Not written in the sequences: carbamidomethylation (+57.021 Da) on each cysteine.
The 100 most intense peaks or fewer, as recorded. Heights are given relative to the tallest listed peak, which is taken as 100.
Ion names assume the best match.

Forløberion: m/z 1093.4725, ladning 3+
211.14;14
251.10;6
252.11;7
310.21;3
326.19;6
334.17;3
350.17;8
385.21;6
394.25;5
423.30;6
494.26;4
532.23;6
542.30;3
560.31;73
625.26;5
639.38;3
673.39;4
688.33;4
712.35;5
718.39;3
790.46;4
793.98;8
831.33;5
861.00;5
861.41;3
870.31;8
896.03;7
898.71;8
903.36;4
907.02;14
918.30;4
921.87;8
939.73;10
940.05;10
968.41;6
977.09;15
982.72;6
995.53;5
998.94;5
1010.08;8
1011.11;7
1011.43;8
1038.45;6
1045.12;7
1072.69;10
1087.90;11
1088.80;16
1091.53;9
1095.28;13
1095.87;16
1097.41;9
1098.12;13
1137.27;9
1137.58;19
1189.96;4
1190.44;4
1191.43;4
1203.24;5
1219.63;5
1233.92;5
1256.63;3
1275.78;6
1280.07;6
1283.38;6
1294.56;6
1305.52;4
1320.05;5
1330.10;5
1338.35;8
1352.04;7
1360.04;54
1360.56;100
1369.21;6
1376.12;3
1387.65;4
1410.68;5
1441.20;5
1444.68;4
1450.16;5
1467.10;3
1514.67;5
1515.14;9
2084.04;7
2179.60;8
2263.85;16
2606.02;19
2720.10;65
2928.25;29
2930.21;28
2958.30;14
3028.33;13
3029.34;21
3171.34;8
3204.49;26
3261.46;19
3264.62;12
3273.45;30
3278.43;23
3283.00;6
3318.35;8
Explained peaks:
y2 251.10
y3 350.17
y5 560.31
y6 673.39
b8 861.41
b19 2263.85
b20 2+ 1189.96
b22 2606.02
b23 2+ 1360.04
b26 3028.33
b26 2+ 1514.67
y5-H2O 542.30
y22-NH3 2+ 1320.05
b23 2+ iso1 1360.56
b26 iso1 3029.34
Top hit: TSGYLTTHTYCCSHGDFCN[+0.9840]DINLPIVMT, low, 50%
Observed mass: 3277.396 Da

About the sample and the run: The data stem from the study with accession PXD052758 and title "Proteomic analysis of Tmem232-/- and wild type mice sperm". Species of origin: Mus musculus. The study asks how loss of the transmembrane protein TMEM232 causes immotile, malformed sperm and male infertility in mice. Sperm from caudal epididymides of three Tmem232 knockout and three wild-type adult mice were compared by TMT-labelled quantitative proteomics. Sample conditions: material: sperm from caudal epididymis; time: 8 weeks old; multiplexed genotypes: Tmem232 knockout and wild type. Enzyme used for proteolysis: trypsin. Instrument for these spectra: timsTOF Pro. Peaks come from MaxQuant's processed lists, in which most multiply charged fragments are given as 1+.